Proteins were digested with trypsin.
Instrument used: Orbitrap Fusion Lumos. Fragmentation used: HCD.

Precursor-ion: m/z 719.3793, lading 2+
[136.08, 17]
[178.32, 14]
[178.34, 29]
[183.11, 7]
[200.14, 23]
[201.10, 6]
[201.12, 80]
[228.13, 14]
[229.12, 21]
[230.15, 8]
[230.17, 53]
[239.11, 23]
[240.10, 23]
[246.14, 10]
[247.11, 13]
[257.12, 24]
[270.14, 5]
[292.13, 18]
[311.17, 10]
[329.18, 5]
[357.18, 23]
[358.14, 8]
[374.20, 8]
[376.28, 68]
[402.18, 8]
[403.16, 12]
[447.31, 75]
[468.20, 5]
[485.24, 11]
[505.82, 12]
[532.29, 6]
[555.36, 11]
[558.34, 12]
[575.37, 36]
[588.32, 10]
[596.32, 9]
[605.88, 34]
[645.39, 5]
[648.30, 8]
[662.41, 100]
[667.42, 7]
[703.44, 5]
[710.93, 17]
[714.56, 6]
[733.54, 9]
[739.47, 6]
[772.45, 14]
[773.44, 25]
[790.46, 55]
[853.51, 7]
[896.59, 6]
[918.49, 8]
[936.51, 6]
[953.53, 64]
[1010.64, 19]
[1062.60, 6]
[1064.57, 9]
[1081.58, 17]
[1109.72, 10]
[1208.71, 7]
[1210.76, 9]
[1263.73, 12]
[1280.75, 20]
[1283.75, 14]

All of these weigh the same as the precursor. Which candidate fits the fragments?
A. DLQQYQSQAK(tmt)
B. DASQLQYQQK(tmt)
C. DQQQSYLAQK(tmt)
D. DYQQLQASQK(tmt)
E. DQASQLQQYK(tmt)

A
b and y ions that find a matching peak: 11 for A, 1 for B, 2 for C, 4 for D and 1 for E.

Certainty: 0.99
Fragment annotation: 136.08 [imm Y] | 201.12 [a2] | 229.12 [b2] | 230.17 [tag ion] | 257.12 [internal QQ] | 292.13 [internal QY] | 329.18 [a3] | 357.18 [b3] | 376.28 [y1] | 447.31 [y2] | 485.24 [b4] | 532.29 [y7-H2O^2+] | 558.34 [y3-NH3] | 575.37 [y3] | 596.32 [y8-H2O^2+] | 648.30 [b5] | 662.41 [y4] | 772.45 [y5-H2O] | 773.44 [y5-NH3] | 790.46 [y5] | 953.53 [y6] | 1064.57 [y7-NH3] | 1081.58 [y7]